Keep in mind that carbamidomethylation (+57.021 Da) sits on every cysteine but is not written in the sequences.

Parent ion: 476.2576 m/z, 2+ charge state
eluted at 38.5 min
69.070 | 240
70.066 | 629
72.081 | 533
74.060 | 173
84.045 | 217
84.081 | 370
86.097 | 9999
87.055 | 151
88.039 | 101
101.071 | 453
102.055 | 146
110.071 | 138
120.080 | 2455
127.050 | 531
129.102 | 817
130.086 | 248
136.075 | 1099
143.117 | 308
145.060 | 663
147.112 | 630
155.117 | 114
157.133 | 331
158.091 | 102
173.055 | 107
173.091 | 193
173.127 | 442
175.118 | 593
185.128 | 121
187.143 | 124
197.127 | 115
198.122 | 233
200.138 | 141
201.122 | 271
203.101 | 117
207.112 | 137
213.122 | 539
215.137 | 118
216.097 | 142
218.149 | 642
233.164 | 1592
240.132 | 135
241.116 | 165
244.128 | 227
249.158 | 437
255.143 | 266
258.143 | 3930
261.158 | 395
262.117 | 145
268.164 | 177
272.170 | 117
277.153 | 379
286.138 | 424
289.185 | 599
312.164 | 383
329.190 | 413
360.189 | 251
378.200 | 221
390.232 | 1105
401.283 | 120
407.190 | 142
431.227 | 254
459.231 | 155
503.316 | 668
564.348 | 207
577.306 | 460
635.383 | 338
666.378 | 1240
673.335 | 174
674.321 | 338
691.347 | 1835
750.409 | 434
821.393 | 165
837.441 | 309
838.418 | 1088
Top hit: IFNTFGPR, firm
Elemental formula: C45H66N12O11 | Calculated mass: 950.4974 Da | Mass error: +3.4 ppm | Intensity explained: 50% | Organism: Phaeodactylum tricornutum
Assigned peaks: 175.118: y1, 272.170: y2, 329.190: y3, 577.306: y5, 691.347: y6, 838.418: y7, 261.158: b2, 158.091: y1-NH3, 255.143: y2-NH3, 312.164: y3-NH3, 459.231: y4-NH3, 673.335: y6-H2O, 674.321: y6-NH3, 821.393: y7-NH3, 233.164: a2, 216.097: NT internal, 262.117: FN internal, 70.066: immonium P, 74.060: immonium T, 86.097: immonium L/I, 87.055: immonium N, 120.080: immonium F
Looks chimeric with: LSDAYILR [z=2] - 201.122: b2, 401.283: y3, 564.348: y4, 635.383: y5, 750.409: y6, 837.441: y7

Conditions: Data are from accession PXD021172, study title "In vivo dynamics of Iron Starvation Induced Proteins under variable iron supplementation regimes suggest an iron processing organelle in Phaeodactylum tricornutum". The sample analysed here came from Phaeodactylum tricornutum. Experimental condition: material: cells. The proteins had been digested by trypsin. The spectra were recorded on Q Exactive Plus.